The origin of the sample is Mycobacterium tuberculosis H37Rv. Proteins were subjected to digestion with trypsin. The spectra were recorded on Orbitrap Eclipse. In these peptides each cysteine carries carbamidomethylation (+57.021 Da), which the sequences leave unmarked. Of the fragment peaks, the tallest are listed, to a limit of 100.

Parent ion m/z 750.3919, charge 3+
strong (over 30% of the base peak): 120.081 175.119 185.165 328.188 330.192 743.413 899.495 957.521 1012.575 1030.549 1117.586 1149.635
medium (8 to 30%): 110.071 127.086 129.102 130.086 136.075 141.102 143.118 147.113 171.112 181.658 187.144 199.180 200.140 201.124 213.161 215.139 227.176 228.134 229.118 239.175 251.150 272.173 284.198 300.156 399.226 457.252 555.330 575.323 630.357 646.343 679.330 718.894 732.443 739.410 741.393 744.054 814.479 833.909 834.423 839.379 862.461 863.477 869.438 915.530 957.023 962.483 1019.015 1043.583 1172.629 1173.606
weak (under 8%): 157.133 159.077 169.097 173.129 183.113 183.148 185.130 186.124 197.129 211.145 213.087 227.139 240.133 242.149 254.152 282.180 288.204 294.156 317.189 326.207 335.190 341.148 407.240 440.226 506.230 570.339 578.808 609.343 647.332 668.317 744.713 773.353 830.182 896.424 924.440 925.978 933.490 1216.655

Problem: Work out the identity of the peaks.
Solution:
immonium H 110.071
y_1 175.119
a_2 185.165
b_2 213.161
int(GVP) 254.152
int(GVH) 294.156
int(LDA) 300.156
y_3 317.189
b_3 328.188
b_4 399.226
int(GVHL) 407.240
y_11++ 575.323
y_6 646.343
y_14++ 718.894
y_7 743.413
p-NH3+++ 744.713
y_16++ 833.909
y_17++ 869.438
y_9 899.495
y_18++ 925.978
y_10 1012.575
y_20++ 1019.015
y_11 1149.635

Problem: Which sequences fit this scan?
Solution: VLDALADDMGVHLGVPTVEAAR (firm, 99%)

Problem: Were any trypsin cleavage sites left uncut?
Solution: No site was missed.

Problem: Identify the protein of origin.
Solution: NADH-quinone oxidoreductase subunit G (nuoG, P9WIV9), residues 653 to 674.